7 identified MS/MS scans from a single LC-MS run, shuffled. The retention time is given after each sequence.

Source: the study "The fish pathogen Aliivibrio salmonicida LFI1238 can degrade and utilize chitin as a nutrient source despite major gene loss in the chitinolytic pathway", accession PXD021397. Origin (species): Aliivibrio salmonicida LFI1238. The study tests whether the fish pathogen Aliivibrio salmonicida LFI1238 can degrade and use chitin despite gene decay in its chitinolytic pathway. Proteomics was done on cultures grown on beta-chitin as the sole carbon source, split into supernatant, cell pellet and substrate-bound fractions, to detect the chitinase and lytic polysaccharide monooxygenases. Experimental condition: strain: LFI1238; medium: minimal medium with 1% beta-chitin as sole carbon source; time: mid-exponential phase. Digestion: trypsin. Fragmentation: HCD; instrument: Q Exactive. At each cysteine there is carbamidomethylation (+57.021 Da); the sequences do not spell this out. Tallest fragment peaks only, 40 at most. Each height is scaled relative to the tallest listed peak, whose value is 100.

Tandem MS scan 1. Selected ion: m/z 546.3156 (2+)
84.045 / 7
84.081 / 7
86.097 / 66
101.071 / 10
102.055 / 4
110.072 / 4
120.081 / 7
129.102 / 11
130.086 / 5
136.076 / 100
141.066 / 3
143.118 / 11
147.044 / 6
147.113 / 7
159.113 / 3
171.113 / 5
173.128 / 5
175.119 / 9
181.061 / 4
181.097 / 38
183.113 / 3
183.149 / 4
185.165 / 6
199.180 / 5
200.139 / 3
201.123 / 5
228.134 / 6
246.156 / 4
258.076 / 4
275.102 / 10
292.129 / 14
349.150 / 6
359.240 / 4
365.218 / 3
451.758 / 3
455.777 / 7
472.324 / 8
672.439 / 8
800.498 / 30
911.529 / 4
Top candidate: YQGASILLAR
Probability correct: 0.99
Next best: -
Fragment annotation:
y1: 175.119
y2: 246.156
y3: 359.240
y4: 472.324
y6: 672.439
y8: 800.498
b2: 292.129
b3: 349.150
y9-NH3: 911.529
y9-H2O^2+: 455.777
b2-NH3: 275.102
internal SI-CO: 173.128
internal SI-H2O: 183.113
internal SI: 201.123
Q-NH3 immonium: 84.045
L/I immonium: 86.097
Q immonium: 101.071
Y immonium: 136.076
tR = 28.3 min

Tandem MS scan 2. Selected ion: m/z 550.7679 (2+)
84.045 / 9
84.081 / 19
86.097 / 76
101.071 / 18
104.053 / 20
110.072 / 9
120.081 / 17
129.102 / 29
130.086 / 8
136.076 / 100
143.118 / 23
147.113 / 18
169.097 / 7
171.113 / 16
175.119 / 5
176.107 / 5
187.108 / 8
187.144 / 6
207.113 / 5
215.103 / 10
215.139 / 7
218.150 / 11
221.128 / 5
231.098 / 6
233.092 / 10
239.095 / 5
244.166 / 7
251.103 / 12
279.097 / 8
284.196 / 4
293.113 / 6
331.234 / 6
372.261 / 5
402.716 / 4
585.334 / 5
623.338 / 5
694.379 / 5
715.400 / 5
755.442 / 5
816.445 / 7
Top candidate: YDQAYEIAK
Probability correct: 0.99
Next best: -
Fragment annotation:
y1: 147.113
y2: 218.150
y3: 331.234
y5: 623.338
y6: 694.379
b2: 279.097
y1-H2O: 129.102
y1-NH3: 130.086
y7-H2O^2+: 402.716
a2: 251.103
internal YE: 293.113
E-H2O immonium: 84.045
K-NH3 immonium: 84.081
L/I immonium: 86.097
Q immonium: 101.071
Y immonium: 136.076
Likely interfering peptide: GLLTEVDKPK (2+, m/z 550.32): b2 171.113, y2 244.166, b3 284.196, y3 372.261, y6 715.400, y7 816.445
tR = 18.0 min

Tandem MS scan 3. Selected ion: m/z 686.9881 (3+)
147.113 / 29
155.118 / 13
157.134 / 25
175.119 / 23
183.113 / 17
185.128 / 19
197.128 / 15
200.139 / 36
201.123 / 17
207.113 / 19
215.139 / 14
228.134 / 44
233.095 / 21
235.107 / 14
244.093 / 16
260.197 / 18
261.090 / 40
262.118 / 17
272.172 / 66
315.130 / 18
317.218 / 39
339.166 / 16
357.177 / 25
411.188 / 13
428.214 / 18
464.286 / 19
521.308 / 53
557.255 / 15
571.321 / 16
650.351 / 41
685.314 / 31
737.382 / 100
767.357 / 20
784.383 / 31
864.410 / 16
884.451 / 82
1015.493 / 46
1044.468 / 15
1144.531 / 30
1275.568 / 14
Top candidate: LNEAEQVMEMFSEGFGLK
Probability correct: 0.99
Next best: -
Fragment annotation:
y1: 147.113
y2: 260.197
y3: 317.218
y4: 464.286
y5: 521.308
y6: 650.351
y7: 737.382
y8: 884.451
y9: 1015.493
y10: 1144.531
y11: 1275.568
b2: 228.134
b3: 357.177
b4: 428.214
b5: 557.255
b6: 685.314
b7: 784.383
b9: 1044.468
b3-H2O: 339.166
b4-NH3: 411.188
b7-NH3: 767.357
a2: 200.139
internal FS-CO: 207.113
internal ME-CO: 233.095
internal FS: 235.107
internal NE: 244.093
internal ME: 261.090
internal GFG: 262.118
internal NEA: 315.130
tR = 68.4 min

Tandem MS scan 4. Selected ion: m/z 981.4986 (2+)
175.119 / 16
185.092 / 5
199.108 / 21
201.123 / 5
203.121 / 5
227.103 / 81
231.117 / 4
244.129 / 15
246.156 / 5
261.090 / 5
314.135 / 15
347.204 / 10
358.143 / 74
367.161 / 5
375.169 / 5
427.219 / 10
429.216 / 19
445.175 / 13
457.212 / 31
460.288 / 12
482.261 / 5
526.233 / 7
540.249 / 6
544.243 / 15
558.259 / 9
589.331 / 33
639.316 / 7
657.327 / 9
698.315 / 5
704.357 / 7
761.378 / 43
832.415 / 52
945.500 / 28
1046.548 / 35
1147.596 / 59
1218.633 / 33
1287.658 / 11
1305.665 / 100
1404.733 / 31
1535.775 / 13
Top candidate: LSPEMVSATTLAGDEITAR
Probability correct: 0.99
Next best: -
Fragment annotation:
y1: 175.119
y2: 246.156
y3: 347.204
y4: 460.288
y5: 589.331
y6: 704.357
y7: 761.378
y8: 832.415
y9: 945.500
y10: 1046.548
y11: 1147.596
y12: 1218.633
y13: 1305.665
y14: 1404.733
y15: 1535.775
b2: 201.123
b4: 427.219
b5: 558.259
b6: 657.327
y13-H2O: 1287.658
b5-H2O: 540.249
b6-H2O: 639.316
internal SP: 185.092
internal PE-CO: 199.108
internal MV-CO: 203.121
internal PE: 227.103
internal MV: 231.117
internal EM: 261.090
internal SPE: 314.135
internal PEM: 358.143
internal SPEM: 445.175
internal PEMV: 457.212
internal PEMVS: 544.243
tR = 41.2 min

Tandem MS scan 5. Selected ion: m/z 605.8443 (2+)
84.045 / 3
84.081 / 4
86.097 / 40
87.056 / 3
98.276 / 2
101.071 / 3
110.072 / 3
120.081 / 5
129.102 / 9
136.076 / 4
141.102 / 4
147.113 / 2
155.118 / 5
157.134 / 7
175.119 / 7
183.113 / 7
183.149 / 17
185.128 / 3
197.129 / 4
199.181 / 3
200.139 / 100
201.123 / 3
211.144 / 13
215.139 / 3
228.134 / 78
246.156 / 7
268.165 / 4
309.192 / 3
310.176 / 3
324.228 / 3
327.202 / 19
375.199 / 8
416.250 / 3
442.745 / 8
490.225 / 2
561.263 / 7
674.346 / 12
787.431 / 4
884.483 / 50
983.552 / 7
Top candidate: NIVPIIADEAR
Probability correct: 0.99
Next best: -
Fragment annotation:
y1: 175.119
y2: 246.156
y3: 375.199
y4: 490.225
y5: 561.263
y6: 674.346
y7: 787.431
y8: 884.483
y8^2+: 442.745
y9: 983.552
b2: 228.134
b3: 327.202
b3-H2O: 309.192
b3-NH3: 310.176
a1: 87.056
a2: 200.139
internal IA-CO: 157.134
internal PI-CO: 183.149
internal IA: 185.128
internal VP: 197.129
internal PI: 211.144
internal PII: 324.228
E-H2O immonium: 84.045
L/I immonium: 86.097
tR = 33.6 min

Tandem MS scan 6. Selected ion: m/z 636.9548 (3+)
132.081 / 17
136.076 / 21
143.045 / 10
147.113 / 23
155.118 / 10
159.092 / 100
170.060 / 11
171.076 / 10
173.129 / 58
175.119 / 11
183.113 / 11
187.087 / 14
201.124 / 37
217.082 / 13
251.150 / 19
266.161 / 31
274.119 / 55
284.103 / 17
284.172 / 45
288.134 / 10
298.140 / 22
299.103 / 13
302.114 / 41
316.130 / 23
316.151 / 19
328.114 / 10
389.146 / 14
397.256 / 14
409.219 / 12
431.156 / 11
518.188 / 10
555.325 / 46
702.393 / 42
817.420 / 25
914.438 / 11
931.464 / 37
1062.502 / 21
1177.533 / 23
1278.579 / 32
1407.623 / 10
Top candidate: LSDWETDMNDFGTLHK
Probability correct: 0.99
Next best: -
Fragment annotation:
y1: 147.113
y2: 284.172
y3: 397.256
y5: 555.325
y6: 702.393
y7: 817.420
y8: 931.464
y9: 1062.502
y10: 1177.533
y11: 1278.579
y12: 1407.623
b2: 201.124
b3: 316.151
y2-H2O: 266.161
y8-NH3: 914.438
b2-H2O: 183.113
b3-H2O: 298.140
a2: 173.129
internal TD: 217.082
internal LH: 251.150
internal DW-CO: 274.119
internal WE-CO: 288.134
internal DW: 302.114
internal WE: 316.130
internal SDW: 389.146
internal GTLH: 409.219
internal DWE: 431.156
internal SDWE: 518.188
W immonium: 159.092
tR = 37.4 min

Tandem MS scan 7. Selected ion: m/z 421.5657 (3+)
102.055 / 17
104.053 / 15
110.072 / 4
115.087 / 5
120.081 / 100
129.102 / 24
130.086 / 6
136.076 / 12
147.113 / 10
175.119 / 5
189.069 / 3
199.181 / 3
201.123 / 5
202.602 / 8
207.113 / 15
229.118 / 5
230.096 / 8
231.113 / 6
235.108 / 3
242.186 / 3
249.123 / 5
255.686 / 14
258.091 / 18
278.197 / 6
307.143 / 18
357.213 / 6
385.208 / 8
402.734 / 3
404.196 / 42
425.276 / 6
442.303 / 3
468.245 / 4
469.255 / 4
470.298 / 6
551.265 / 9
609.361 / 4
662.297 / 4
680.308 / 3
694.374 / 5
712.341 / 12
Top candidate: LKDLLEFPCK
Probability correct: 0.99
Next best: -
Fragment annotation:
y1: 147.113
y2: 307.143
y3: 404.196
y3^2+: 202.602
y4: 551.265
y5: 680.308
b2: 242.186
b3: 357.213
b4: 470.298
y1-H2O: 129.102
y1-NH3: 130.086
y5-H2O: 662.297
a4: 442.303
internal DL-CO: 201.123
internal DL: 229.118
internal PC-CO: 230.096
internal PC: 258.091
E immonium: 102.055
F immonium: 120.081
tR = 29.6 min